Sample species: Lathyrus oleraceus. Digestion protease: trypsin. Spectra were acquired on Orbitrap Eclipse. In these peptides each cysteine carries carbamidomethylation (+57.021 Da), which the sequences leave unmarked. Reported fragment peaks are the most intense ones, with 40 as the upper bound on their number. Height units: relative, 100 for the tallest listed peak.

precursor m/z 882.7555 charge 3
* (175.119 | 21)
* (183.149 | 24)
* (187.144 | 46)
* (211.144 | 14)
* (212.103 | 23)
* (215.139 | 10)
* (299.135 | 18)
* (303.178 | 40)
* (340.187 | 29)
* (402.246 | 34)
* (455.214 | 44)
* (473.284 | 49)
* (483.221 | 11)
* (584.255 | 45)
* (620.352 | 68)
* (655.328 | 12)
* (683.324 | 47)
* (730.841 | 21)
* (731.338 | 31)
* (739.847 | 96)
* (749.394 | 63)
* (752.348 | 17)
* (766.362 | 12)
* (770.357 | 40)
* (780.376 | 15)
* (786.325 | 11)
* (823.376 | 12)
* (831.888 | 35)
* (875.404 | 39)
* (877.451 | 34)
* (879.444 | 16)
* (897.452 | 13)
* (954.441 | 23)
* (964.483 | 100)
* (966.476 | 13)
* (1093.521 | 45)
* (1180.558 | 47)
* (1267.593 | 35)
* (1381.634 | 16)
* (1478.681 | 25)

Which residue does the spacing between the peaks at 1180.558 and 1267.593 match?
Gap of 87.035 observed, consistent with residue mass 87.032 for serine (S).

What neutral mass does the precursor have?
From (m/z − 1.00728) × 3 we get 2645.245 Da.

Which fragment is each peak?
y1 +R 175.119
y2 +Q 303.178
y3 +V 402.246
y4 +A 473.284
y5 +F 620.352
y6 +E 749.394
y7 +Q 877.451
y8 +S 964.483
y9 +E 1093.521
y10 +S 1180.558
y11 +S 1267.593
y12 +N 1381.634
y13 +P 1478.681
y13++ 739.847
y15++ +PS 831.888
y16++ +S 875.404
b2 +TL 215.139
b8 897.452
y13-H2O++ 730.841
y13-NH3++ 731.338
y15-NH3++ 823.376
b7-H2O 780.376
b8-H2O 879.444
b9-H2O 966.476
a2 187.144
int LP-CO 183.149
int LP 211.144
int PN 212.103
int SPN 299.135
int PIE 340.187
int PIED 455.214
int PSPNS 483.221
int PIEDE 584.255
int PIEDEV 683.324

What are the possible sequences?
TLPIEDEVSPSPNSSESQEFAVQR
P(correct): 99%

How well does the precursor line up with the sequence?
The error is -0.4 ppm relative to the theoretical m/z of 882.7558.